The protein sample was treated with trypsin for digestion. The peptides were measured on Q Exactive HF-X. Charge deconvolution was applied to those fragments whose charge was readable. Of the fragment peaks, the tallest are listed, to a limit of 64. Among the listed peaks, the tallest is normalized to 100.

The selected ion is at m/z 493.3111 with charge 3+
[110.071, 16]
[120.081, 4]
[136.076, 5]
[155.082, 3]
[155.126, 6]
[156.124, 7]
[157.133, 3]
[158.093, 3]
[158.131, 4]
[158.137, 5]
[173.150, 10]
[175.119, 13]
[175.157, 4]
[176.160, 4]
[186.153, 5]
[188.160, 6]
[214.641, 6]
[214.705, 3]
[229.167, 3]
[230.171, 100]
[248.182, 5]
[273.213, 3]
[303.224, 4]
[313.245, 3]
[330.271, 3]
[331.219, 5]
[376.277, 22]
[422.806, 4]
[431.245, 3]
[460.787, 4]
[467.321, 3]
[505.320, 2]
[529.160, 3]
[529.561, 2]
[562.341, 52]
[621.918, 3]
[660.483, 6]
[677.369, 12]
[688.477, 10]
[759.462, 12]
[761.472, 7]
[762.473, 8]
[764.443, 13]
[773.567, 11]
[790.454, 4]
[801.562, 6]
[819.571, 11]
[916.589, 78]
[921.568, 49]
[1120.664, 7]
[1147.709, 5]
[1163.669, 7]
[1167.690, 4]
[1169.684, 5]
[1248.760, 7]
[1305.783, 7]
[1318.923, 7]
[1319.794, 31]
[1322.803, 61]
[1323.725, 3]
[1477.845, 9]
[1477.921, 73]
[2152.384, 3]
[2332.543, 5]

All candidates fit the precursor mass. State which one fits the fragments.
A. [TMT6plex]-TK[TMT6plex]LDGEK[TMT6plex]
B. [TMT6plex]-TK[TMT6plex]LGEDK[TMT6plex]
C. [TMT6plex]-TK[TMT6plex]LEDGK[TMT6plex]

A ([TMT6plex]-TK[TMT6plex]LDGEK[TMT6plex]).

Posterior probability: 0.99
Peak annotations:
* 376.277 = y1
* 505.320 = y2
* 562.341 = y3
* 677.369 = y4
* 790.454 = y5
* 1147.709 = y6
* 331.219 = b1
* 688.477 = b2
* 801.562 = b3
* 916.589 = b4
* 303.224 = a1
* 660.483 = a2
* 773.567 = a3
* 1477.921 = prec
* 230.171 = tag ion